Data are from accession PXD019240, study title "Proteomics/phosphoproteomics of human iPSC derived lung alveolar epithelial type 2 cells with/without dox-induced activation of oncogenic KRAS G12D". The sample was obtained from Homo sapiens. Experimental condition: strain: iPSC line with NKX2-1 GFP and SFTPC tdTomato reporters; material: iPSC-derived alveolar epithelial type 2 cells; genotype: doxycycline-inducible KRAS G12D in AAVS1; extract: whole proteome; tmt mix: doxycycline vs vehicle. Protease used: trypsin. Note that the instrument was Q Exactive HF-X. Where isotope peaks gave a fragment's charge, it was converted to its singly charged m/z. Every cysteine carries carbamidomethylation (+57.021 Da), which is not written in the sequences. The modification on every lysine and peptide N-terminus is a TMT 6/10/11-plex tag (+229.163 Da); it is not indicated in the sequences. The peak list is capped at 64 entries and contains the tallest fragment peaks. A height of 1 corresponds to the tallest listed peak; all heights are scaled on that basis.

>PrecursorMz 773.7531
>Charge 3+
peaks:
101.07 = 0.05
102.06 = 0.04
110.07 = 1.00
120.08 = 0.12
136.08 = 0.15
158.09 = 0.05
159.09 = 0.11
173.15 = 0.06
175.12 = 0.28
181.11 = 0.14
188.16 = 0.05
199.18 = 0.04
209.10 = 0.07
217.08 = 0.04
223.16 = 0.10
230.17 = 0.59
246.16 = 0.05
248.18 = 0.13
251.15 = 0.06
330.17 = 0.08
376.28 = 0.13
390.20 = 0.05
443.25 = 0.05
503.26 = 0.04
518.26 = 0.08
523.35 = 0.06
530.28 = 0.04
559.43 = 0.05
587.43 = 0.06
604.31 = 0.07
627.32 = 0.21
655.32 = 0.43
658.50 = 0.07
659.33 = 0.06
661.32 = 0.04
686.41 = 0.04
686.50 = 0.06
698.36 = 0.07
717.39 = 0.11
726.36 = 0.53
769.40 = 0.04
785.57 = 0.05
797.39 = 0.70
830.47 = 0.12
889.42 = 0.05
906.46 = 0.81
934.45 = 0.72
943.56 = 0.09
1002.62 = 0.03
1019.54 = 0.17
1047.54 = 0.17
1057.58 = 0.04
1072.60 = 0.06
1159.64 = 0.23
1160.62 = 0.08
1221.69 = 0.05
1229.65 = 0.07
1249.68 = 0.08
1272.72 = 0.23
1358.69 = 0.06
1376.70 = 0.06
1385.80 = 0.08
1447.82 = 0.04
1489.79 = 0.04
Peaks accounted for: 175.12 -> y1+ +R, 503.26 -> y4+ +AQE, 604.31 -> y5+ +T, 717.39 -> y6+ +L, 830.47 -> y7+ +I, 943.56 -> y8+ +L, 1072.60 -> y9+ +E, 1159.64 -> y10+ +S, 1272.72 -> y11+ +I, 1385.80 -> y12+ +I, 390.20 -> b1+ +C, 518.26 -> b2+ +Q, 655.32 -> b3+ +H, 726.36 -> b4+ +A, 797.39 -> b5+ +A, 934.45 -> b6+ +H, 1047.54 -> b7+ +I, 1160.62 -> b8+ +I, 1376.70 -> b10+ +SE, 1489.79 -> b11+ +L, 158.09 -> y1-NH3+, 1229.65 -> b9-H2O+, 1358.69 -> b10-H2O+, 627.32 -> a3+, 698.36 -> a4+, 769.40 -> a5+, 906.46 -> a6+, 1019.54 -> a7+, 181.11 -> int HA-CO, 209.10 -> int HA, 217.08 -> int SE, 223.16 -> int HI-CO, 251.15 -> int HI, 330.17 -> int ISE, 443.25 -> int IISE, 101.07 -> imm Q, 102.06 -> imm E, 110.07 -> imm H, 230.17 -> whole tag
Sequences that fit:
1. CQHAAHIISELILTAQER: 99%
Modified residues: only the fixed ones; Monoisotopic mass: 2318.2368 Da; Explained intensity: 83%; Cleavages seen: 15 of 17; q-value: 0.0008; Protein match: Far upstream element-binding protein 3 (FUBP3, Q96I24); Taxon: Homo sapiens; Precursor neutral mass: 2318.237 Da